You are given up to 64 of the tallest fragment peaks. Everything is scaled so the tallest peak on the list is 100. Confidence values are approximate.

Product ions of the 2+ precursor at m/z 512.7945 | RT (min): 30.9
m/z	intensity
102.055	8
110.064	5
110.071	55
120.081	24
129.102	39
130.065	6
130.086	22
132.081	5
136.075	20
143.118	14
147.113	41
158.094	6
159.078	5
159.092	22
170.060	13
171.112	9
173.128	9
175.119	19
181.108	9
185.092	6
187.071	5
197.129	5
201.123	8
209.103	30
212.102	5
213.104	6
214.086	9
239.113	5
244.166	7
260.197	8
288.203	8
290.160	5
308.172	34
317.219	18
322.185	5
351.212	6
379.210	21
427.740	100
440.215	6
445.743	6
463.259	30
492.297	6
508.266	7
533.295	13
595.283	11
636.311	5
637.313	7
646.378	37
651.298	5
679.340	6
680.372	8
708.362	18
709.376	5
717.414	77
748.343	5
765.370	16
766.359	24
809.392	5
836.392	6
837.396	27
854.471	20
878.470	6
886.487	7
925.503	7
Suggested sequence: VAHALSEGLK
How sure: 0.99
Calculated monoisotopic mass: 1023.5713 Da
Precursor neutral mass: 1023.574 Da
Order not shown by the fragments: S6-E7
Matched peaks:
102.055	8	Imm-E
110.064	5	none
110.071	55	Imm-H
120.081	24	none
129.102	39	y1-H2O
130.065	6	none
130.086	22	y1-NH3
132.081	5	none
136.075	20	none
143.118	14	a2
147.113	41	y1
158.094	6	none
159.078	5	EG-CO internal
159.092	22	none
170.060	13	none
171.112	9	b2
173.128	9	LS-CO internal
175.119	19	none
181.108	9	AH-CO internal
185.092	6	none
187.071	5	EG internal
197.129	5	none
201.123	8	LS internal
209.103	30	AH internal
212.102	5	none
213.104	6	none
214.086	9	none
239.113	5	none
244.166	7	none
260.197	8	y2
288.203	8	none
290.160	5	b3-H2O
308.172	34	b3
317.219	18	y3
322.185	5	HAL internal
351.212	6	a4
379.210	21	b4
427.740	100	y8++
440.215	6	none
445.743	6	none
463.259	30	y9++
492.297	6	b5
508.266	7	none
533.295	13	y5
595.283	11	none
636.311	5	none
637.313	7	none
646.378	37	y6
651.298	5	none
679.340	6	none
680.372	8	a7
708.362	18	b7
709.376	5	none
717.414	77	y7
748.343	5	none
765.370	16	none
766.359	24	none
809.392	5	none
836.392	6	none
837.396	27	none
854.471	20	y8
878.470	6	b9
886.487	7	none
925.503	7	y9

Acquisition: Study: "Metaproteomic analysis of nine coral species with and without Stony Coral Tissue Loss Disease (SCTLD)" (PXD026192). Coral skeleton with tissue was lysed in 5% SDS by brushing and tip sonication, then reduced (DTT), alkylated (CAA) and trypsin-digested on micro S-traps; label-free bottom-up LC-MS/MS on an Orbitrap Fusion Lumos. Recorded for this sample: organism: Pseudodiploria strigosa; material: coral nubbin (tissue with skeleton). Cleavage enzyme: trypsin. Instrument used: Orbitrap Fusion Lumos.